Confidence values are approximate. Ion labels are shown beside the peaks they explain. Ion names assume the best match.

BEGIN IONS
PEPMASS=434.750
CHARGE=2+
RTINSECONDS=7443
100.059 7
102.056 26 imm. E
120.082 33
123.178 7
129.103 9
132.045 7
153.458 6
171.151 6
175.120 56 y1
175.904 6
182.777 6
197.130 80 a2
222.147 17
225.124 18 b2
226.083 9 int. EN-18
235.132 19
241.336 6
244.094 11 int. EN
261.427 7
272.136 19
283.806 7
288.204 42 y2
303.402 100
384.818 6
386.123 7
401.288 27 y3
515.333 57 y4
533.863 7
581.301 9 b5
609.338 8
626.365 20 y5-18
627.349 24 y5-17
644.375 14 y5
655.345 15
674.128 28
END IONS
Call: (-17.03)-QLENLLR
ID confidence: 99%
Also possible: nothing close
PTMs: cyclisation to pyroglutamate on the N-terminus; Bond coverage: 5 of 6; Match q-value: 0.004

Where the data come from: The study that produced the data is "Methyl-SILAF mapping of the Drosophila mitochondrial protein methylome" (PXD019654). The sample was prepared from Drosophila melanogaster. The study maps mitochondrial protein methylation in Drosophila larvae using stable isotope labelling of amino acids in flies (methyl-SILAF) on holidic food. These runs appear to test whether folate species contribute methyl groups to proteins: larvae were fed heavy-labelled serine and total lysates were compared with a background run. Digestion: trypsin. Fragmentation = HCD.